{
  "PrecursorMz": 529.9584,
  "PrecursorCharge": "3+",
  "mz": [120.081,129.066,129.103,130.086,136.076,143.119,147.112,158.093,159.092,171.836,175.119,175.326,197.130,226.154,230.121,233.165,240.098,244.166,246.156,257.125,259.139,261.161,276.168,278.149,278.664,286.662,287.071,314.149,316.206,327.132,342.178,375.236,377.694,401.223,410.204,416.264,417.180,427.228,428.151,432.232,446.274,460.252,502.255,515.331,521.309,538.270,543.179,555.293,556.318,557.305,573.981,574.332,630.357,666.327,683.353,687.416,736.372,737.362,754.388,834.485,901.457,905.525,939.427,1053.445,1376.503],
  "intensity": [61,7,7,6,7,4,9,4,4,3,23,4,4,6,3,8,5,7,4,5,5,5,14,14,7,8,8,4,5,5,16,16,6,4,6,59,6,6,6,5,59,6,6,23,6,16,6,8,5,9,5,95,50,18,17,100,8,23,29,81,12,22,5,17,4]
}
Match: QQLGQQAFLQAVTR
Confidence in the match: firm, 99%
Other possibilities: nothing close
Modified residues: none
Molecular formula: C69H114N22O21
Mass error: +0.3 ppm
Intensity explained: 66%
Cleavages seen: 11 of 13
Ion assignments: {"687.416": "y6", "574.332": "y5", "834.485": "y7", "120.081": "imm(F)", "446.274": "y4", "754.388": "b7", "175.119": "y1", "737.362": "b7-NH3", "905.525": "y8", "666.327": "b6-NH3", "683.353": "b6", "375.236": "y3", "538.270": "b5-NH3", "276.168": "y2", "901.457": "b8", "557.305": "y5-NH3", "555.293": "b5", "736.372": "b7-H2O", "233.165": "internal-FL-CO", "278.664": "y5-H2O²⁺", "427.228": "b4", "410.204": "b4-NH3", "556.318": "y5-H2O", "240.098": "b2-NH3", "259.139": "y2-NH3", "261.161": "internal-FL", "257.125": "b2", "158.093": "y1-NH3", "314.149": "internal-GQQ"}

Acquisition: Species in the dataset: Spodoptera frugiperda and Trichoplusia ni. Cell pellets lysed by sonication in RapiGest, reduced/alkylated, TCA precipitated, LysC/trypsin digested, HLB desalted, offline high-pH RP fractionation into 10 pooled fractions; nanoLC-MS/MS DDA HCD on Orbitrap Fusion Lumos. Sample details: strain: High Five; material: cells; extract: tryptic peptides, high pH reversed-phase prefractionated; method: MaxQuant Andromeda peak list, HCD FTMS. Proteolytic enzyme: trypsin. These are deconvoluted peaks, so an ion of higher charge, the precursor included, can appear at its 1+ m/z.